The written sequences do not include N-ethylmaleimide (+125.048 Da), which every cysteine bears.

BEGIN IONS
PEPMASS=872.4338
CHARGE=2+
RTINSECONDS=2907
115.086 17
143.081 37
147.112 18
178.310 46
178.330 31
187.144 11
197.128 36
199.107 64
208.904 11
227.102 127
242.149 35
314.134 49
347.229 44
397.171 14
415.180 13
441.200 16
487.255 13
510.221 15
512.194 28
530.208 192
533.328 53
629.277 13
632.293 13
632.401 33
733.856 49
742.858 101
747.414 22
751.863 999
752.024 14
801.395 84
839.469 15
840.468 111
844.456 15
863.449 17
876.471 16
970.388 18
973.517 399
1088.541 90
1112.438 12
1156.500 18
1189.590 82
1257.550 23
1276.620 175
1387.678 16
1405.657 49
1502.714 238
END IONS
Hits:
1. AAVPESTDPEDVSVTVK [very strong]
Mods: none
Calculated monoisotopic mass: 1742.8574 Da
Mass error: -2.5 ppm
Intensity explained: 86%
Cleavages seen: 13 of 16
Species: Rhodotorula toruloides
Order taken from the database: S13-V14, T15-V16
Labelled peaks: 751.863 y14(2+) | 973.517 y9 | 1502.714 y14 | 530.208 int(PESTD) | 1276.620 y12 | 227.102 int(PE) | 742.858 y14-H2O(2+) | 1088.541 y10 | 801.395 y15(2+) | 1189.590 y11 | 199.107 int(PE-CO) | 533.328 y5 | 1405.657 y13 | 314.134 int(PES) | 347.229 y3 | 143.081 b2 | 197.128 int(VP) | 242.149 b3 | 632.401 y6 | 747.414 y7 | 147.112 y1 | 115.086 a2 | 441.200 int(PEDV) | 876.471 y8 | 415.180 int(PEST) | 487.255 y9(2+)

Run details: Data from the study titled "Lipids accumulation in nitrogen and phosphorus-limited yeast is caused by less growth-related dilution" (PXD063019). The study covers Yarrowia lipolytica and Rhodotorula toruloides. Sample details: strain: IFO0880; material: cells; method: label-free data-dependent acquisition, Orbitrap Fusion Lumos. Protease used: trypsin. Fragmentation used: HCD.